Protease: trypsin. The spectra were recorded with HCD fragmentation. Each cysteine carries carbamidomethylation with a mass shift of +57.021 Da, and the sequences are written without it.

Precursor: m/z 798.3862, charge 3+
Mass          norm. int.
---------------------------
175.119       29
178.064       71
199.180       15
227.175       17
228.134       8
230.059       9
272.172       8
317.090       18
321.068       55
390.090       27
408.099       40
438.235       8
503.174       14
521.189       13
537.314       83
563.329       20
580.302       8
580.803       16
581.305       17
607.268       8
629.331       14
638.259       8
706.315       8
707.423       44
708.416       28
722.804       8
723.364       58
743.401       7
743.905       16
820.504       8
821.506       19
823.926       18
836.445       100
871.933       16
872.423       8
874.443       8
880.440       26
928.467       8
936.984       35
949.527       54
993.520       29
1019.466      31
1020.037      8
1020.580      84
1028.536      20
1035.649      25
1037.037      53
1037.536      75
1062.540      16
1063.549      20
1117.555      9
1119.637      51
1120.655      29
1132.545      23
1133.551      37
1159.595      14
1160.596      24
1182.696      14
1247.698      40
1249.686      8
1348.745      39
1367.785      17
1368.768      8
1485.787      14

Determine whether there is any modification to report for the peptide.
No.

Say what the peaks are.
y1+ +R 175.12
y4+ +QFL 563.33
y5+ +C 723.36
y6+ +L 836.45
y7+ +I 949.53
y8+ +A 1020.58
y9+ +V 1119.64
y10+ +Q 1247.70
y11+ +T 1348.75
y12+ +H 1485.79
y12++ 743.40
y14++ +NC 880.44
y15++ +L 936.98
y16++ +L 993.52
y17++ +S 1037.04
b2+ +CC 321.07
b3+ +S 408.10
b4+ +L 521.19
b12++ 722.80
y14-NH3++ 871.93
y15-NH3++ 928.47
y17-NH3++ 1028.54
b3-H2O+ 390.09
b4-H2O+ 503.17
int LL-CO 199.18
int LL 227.18
int LN 228.13
y17++ iso1 1037.54

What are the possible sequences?
CCSLLNCHTQVAILCQFLR - 99%